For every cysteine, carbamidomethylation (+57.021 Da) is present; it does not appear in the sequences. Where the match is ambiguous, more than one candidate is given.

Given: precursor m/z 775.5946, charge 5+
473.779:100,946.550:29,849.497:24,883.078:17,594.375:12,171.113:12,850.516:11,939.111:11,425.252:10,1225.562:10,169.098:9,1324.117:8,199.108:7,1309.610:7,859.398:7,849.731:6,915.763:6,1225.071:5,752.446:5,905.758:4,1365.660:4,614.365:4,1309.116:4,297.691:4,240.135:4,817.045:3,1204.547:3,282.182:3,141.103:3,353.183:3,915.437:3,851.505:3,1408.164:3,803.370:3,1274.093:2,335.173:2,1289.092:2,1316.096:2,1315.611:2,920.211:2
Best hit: TPPLEEQAEDKKENTENHSETPAAPALPPSAPPKPR
Estimated confidence: 0.90
Precursor error: +4.8 ppm; Matched intensity: 79%; Protein's organism: Homo sapiens; Measured neutral mass: 3872.937 Da
Explained peaks: {"141.103": "PA-28 internal", "169.098": "PA internal", "171.113": "a2", "199.108": "b2", "240.135": "PAA internal", "282.182": "PAL internal", "297.691": "y5(2+)", "353.183": "PPSA internal", "425.252": "y8(2+)", "473.779": "y9(2+)", "594.375": "y5", "614.365": "y12(2+)", "752.446": "y7", "803.370": "b21(3+)", "849.497": "y8", "859.398": "b23(3+)", "883.078": "b24(3+)", "915.437": "b25(3+)", "939.111": "b26(3+)", "946.550": "y9", "1204.547": "b21(2+)", "1315.611": "b24-17(2+)", "1324.117": "b24(2+)", "1408.164": "b26(2+)"}

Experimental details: The sample was prepared from Homo sapiens. Proteolysis was carried out with trypsin. Fragmentation method: HCD.